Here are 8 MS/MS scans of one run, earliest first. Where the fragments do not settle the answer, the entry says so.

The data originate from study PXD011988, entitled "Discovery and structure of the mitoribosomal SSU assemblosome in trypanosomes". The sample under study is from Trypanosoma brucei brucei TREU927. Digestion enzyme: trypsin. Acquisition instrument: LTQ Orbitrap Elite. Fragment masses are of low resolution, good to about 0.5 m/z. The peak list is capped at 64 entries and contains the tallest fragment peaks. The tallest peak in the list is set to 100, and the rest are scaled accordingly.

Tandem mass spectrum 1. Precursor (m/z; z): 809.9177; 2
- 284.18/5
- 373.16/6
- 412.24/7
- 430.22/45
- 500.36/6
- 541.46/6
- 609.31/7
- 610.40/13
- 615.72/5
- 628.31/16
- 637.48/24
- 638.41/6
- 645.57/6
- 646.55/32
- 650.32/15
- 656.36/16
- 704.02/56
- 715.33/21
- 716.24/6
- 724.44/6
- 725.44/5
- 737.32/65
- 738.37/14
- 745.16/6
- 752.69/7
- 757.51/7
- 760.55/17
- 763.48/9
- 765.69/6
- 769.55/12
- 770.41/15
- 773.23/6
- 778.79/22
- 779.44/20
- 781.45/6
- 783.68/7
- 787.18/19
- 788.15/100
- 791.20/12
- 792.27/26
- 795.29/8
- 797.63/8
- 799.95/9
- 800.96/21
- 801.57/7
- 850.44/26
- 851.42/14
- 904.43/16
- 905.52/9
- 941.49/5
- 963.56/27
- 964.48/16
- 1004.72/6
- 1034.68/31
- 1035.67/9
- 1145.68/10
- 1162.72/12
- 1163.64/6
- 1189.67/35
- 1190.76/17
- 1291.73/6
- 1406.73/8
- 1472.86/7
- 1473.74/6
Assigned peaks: no ion series assigned
Best candidate: unidentified

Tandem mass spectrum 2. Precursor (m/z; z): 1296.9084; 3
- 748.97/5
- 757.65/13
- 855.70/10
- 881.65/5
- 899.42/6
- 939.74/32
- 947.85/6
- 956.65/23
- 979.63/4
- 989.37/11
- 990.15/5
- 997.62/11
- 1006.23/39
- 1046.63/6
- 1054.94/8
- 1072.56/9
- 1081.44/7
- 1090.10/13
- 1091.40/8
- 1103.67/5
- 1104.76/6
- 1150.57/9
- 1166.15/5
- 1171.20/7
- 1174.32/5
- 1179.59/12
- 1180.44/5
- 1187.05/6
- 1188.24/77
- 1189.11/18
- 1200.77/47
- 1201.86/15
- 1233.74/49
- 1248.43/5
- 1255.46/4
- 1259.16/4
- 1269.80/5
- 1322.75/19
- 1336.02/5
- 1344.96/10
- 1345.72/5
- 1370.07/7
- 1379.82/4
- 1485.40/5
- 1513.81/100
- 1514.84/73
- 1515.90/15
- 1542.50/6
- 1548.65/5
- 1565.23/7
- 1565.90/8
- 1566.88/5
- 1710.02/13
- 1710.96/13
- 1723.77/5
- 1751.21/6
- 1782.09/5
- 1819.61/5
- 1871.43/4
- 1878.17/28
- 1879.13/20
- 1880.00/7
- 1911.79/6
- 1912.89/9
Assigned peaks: 1103.67 y10; 1200.77 y11; 1513.81 y14; 757.65 y14^2; 1710.02 y16; 855.70 y16^2; 1878.17 y18; 939.74 y18^2; 989.37 y19^2; 1046.63 y20^2; 1255.46 y24^2; 1370.07 y27^2; 1150.57 b11; 1322.75 b13; 1379.82 b14; 1565.90 b16; 1911.79 b19; 956.65 b19^2; 1006.23 b20^2; 1090.10 b22^2; 1188.24 b24^2; 1344.96 b27^2; 1485.40 b30^2; 1542.50 b31^2; 1871.43 b37^2; 1269.80 y12-18; 1548.65 b16-17; 1201.86 y11 M+1; 1514.84 y14 M+1; 1566.88 b16 M+1; 1710.96 y16 M+1; 1879.13 y18 M+1
Best candidate: NHHSADVC(+57.02)GGDGDGSVC(+57.02)ADVPAPVPESPPSNSSEIIEK at M+1
Confidence: toss-up, 50%
Other possibilities: NHHSADVC(+57.02)GGDGDGSVC(+57.02)ADVPAPVPESPPSN(+0.98)SSEIIEK, long shot, 10%; N(+0.98)HHSADVC(+57.02)GGDGDGSVC(+57.02)ADVPAPVPESPPSNSSEIIEK, long shot, 10%; other, long shot, 30%

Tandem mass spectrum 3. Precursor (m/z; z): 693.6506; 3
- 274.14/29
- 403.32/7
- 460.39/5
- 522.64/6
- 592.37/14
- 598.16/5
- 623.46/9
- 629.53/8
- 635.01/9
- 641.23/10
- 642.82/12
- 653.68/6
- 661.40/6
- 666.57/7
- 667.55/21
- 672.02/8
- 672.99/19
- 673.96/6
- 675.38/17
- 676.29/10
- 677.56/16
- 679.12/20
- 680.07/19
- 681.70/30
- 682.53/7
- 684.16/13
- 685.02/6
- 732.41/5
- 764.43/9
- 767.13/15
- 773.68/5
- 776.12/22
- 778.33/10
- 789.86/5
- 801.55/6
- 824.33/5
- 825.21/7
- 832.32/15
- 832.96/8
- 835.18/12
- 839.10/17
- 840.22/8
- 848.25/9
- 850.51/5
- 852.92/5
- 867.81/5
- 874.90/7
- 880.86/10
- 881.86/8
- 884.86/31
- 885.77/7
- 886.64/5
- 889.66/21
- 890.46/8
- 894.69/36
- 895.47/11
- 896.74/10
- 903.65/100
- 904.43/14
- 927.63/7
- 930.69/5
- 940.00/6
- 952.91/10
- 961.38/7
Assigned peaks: 274.14 y2; 403.32 y3; 825.21 y7; 732.41 y13^2; 776.12 y14^2; 832.32 y15^2; 896.74 y16^2; 839.10 b16^2; 903.65 b17^2; 952.91 b18^2; 894.69 b17-18^2
Best candidate: GTEQLSIYGGTFSAPEEVR plus a calcium ion in place of two protons (+37.947 Da), site not determined
Confidence: very likely, 90%
Other possibilities: nothing close
From protein: Peptidyl-prolyl cis-trans isomerase (Tb11.01.1215, Q383Y4)

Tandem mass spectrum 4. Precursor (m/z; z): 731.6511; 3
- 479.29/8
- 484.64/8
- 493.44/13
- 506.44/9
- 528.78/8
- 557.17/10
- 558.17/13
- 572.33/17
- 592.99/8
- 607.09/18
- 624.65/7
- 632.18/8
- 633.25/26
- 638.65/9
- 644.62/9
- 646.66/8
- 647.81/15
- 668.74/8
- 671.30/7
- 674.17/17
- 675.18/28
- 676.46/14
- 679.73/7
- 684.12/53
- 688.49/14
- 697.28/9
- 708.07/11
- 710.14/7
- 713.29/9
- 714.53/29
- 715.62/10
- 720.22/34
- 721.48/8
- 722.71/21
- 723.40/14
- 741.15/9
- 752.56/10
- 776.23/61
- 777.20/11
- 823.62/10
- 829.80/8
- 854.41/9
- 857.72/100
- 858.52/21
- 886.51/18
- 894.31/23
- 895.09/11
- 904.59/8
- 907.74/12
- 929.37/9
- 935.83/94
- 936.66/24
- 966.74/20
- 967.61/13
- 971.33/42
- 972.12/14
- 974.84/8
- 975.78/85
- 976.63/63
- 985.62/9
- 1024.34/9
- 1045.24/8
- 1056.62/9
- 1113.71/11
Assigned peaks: no ion series assigned
Best candidate: unknown

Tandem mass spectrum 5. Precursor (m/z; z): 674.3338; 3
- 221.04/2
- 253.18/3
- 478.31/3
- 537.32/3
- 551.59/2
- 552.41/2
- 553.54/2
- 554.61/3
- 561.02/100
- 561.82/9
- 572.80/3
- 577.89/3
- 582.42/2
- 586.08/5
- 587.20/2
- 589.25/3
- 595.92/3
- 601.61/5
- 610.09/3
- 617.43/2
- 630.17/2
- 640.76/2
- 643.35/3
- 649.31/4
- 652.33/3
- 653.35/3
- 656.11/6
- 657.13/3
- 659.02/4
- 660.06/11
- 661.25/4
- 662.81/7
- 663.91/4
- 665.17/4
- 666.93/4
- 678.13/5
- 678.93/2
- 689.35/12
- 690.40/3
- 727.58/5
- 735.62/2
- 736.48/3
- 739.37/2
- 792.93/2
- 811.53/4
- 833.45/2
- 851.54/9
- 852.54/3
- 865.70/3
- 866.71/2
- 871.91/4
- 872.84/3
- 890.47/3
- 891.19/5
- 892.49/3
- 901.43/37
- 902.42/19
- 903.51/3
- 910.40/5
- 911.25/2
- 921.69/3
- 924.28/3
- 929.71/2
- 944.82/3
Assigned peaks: 478.31 y4; 851.54 y7; 561.02 y9^2; 221.04 b2; 689.35 b6; 901.43 b8 or y15^2; 690.40 b6 M+1; 852.54 y7 M+1
Best candidate: YGAFIDPDLRPFEGVFR with a sodium ion in place of a proton (+21.982 Da); the site is not settled
Confidence: very likely, 90%
Other possibilities: nothing close
From protein: Uncharacterized protein (Tb10.70.7650, Q38CI0)

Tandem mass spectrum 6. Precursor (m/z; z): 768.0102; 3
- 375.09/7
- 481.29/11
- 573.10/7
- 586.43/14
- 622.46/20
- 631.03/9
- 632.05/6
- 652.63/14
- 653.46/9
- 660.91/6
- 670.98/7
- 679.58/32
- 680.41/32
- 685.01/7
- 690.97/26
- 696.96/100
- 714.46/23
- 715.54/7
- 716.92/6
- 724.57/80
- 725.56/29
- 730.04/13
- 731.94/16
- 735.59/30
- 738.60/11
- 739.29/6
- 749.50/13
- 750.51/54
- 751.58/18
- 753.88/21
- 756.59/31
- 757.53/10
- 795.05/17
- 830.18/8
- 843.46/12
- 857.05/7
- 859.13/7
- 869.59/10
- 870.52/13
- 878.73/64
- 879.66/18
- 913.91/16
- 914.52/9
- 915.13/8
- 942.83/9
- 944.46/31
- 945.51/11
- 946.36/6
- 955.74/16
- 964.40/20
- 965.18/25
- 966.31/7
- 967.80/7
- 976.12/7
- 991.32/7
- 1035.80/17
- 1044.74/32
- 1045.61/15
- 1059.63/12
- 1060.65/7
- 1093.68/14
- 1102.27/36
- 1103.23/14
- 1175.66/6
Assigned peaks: 586.43 y5; 714.46 y6; 843.46 y7; 944.46 y8; 1059.63 y9; 830.18 y13^2; 878.73 y14^2; 913.91 y15^2; 964.40 y16^2; 1044.74 y17^2; 1102.27 y18^2; 375.09 b3; 622.46 b10^2; 679.58 b11^2; 795.05 b13^2; 859.13 b14^2; 869.59 y14-18^2; 739.29 b7-18; 670.98 b11-18^2; 715.54 y6 M+1; 945.51 y8 M+1; 1060.65 y9 M+1
Best candidate: VDC(+57.02)TAPLWFDDTEQNLLAR with a calcium ion in place of two protons (+37.947 Da); the site is not settled
Confidence: very likely, 90%
Other possibilities: nothing close
From protein: Pentacotripeptide-repeat region of PRORP domain-containing protein (Tb08.4A8.560, Q57UW6)

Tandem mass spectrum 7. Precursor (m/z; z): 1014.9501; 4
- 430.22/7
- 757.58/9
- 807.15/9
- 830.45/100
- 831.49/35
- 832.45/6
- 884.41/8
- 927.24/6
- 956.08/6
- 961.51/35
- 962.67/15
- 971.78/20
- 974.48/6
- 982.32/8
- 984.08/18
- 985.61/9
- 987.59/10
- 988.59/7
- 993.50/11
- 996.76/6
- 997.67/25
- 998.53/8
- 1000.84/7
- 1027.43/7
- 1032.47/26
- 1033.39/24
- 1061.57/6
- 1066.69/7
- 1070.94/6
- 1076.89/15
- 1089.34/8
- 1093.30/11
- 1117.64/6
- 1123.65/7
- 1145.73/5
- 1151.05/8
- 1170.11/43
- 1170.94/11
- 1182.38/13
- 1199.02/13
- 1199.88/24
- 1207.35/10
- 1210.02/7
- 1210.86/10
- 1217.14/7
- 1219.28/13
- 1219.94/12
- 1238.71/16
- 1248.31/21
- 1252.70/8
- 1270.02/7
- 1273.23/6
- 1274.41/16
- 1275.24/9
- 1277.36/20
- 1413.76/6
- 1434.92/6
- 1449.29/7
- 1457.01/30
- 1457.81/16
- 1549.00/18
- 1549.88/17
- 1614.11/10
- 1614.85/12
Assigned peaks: no ion series assigned
Best candidate: not identified

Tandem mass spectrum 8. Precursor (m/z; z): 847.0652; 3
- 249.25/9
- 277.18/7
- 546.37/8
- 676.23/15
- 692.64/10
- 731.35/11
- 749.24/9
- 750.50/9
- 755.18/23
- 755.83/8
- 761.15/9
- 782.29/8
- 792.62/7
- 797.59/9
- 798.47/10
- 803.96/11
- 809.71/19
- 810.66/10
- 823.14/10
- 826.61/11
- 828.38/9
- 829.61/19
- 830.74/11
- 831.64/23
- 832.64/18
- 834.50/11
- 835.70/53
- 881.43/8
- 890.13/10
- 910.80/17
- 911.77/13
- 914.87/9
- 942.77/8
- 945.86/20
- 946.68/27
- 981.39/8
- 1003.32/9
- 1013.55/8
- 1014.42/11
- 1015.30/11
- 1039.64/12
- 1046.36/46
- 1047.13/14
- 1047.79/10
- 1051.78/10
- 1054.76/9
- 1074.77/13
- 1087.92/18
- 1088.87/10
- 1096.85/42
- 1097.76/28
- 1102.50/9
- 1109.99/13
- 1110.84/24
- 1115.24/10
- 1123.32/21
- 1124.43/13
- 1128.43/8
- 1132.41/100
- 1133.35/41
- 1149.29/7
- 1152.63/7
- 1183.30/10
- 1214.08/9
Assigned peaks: 546.37 y4; 834.50 y6; 981.39 y7; 1128.43 y8; 910.80 y15^2; 945.86 y16^2; 1046.36 y18^2; 1096.85 y19^2; 1132.41 y20^2; 277.18 b2; 1183.30 b21^2; 249.25 a2
Best candidate: LYATSLADLTGGPLFFC(+57.02)QGQWR with a potassium ion in place of a proton (+37.956 Da); the site is not settled
Confidence: long shot, 35%
Other possibilities: other, likely, 65%